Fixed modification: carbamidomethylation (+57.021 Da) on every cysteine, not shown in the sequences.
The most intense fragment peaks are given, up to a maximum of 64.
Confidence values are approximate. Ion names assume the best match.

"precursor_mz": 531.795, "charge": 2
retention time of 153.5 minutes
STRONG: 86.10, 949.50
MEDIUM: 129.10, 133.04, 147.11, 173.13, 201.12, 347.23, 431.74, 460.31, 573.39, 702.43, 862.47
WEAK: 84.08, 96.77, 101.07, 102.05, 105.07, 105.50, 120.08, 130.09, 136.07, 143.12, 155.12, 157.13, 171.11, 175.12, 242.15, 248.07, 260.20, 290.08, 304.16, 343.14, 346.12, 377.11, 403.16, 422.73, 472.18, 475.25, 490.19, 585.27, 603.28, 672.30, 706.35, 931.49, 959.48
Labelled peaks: 147.11 is y1, 260.20 is y2, 347.23 is y3, 460.31 is y4, 573.39 is y5, 702.43 is y6, 862.47 is y7, 431.74 is y7(2+), 949.50 is y8, 475.25 is y8(2+), 201.12 is b2, 490.19 is b4, 603.28 is b5, 129.10 is y1-H2O, 130.09 is y1-NH3, 422.73 is y7-H2O(2+), 931.49 is y8-H2O, 343.14 is b3-H2O, 472.18 is b4-H2O, 585.27 is b5-H2O, 173.13 is a2, 248.07 is int(SC), 290.08 is int(CE), 377.11 is int(SCE), 403.16 is int(CEL), 84.08 is Imm-K-NH3, 86.10 is Imm-L/I, 102.05 is Imm-E, 133.04 is Imm-C(cam)
Best match: ISCELLSLK
ID confidence: 99%
Competing matches: none close
Mods: only the fixed ones; Theoretical neutral mass: 1061.5791 Da; Intensity explained: 89%; Measured neutral mass: 1061.575 Da; Order taken from the database: none

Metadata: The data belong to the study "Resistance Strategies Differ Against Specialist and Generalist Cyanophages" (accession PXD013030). Recorded for this sample: organism: Synechococcus; treatment: cyanophage infection. Digested with trypsin. Spectra were acquired by HCD fragmentation; the instrument was Q Exactive.